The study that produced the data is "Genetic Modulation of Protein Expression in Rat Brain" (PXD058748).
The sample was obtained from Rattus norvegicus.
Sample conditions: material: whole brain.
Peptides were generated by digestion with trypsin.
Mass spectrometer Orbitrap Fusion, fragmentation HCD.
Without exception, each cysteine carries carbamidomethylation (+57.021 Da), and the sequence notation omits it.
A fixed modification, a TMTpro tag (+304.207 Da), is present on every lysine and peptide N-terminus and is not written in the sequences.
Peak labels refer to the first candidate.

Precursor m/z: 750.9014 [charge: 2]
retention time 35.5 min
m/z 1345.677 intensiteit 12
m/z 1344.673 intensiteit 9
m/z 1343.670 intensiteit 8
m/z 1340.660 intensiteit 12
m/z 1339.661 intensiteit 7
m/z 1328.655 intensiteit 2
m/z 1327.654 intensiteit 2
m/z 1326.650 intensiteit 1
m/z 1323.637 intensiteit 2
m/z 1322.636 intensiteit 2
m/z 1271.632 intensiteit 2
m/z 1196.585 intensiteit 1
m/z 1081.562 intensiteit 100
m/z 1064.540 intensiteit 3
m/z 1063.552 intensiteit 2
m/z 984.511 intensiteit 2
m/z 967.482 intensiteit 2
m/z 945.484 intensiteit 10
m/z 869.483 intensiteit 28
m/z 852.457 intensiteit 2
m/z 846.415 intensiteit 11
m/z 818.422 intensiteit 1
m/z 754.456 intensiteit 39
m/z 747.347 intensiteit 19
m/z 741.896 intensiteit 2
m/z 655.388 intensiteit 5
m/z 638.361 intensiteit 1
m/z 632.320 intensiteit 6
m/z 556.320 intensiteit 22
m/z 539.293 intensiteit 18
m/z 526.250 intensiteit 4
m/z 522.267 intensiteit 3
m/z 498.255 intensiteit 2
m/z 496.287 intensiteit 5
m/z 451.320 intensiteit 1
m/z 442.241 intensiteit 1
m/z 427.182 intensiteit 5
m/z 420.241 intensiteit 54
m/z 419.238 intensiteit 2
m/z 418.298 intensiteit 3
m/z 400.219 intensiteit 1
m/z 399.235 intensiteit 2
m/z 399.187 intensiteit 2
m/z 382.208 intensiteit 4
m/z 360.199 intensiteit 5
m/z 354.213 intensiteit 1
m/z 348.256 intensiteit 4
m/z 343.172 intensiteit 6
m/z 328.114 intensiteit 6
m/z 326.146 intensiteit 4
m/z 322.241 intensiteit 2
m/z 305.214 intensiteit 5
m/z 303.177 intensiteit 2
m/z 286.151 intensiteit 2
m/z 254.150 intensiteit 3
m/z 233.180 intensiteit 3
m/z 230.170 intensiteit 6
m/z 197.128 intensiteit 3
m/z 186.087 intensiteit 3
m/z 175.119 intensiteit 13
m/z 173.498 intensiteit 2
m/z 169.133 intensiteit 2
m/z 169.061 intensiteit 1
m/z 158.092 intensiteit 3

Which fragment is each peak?
175.119 y1, 303.177 y2, 360.199 y3, 556.320 y5, 655.388 y6, 754.456 y7, 869.483 y8, 984.511 y9, 1081.562 y10, 420.241 b1, 632.320 b3, 747.347 b4, 846.415 b5, 945.484 b6, 158.092 y1-NH3, 286.151 y2-NH3, 343.172 y3-NH3, 442.241 y4-NH3, 539.293 y5-NH3, 638.361 y6-NH3, 852.457 y8-NH3, 967.482 y9-NH3, 1063.552 y10-H2O, 1064.540 y10-NH3, 818.422 a5, 741.896 prec-H2O^2+, 169.133 internal VP-CO, 186.087 internal GQ, 197.128 internal VP, 254.150 internal PVG, 328.114 internal PDD, 382.208 internal PVGQ, 427.182 internal PDDV, 526.250 internal PDDVV, 305.214 tag ion

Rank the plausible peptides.
DPDDVVPVGQR [near certain]

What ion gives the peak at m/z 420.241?
What appears at m/z 420.241 is b1, namely the first residue (D), charge 1+.

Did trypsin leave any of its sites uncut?
Zero.

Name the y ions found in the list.
y1, y2, y3, y5, y6, y7, y8, y9 and y10.

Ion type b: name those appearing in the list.
b1, b3, b4, b5 and b6.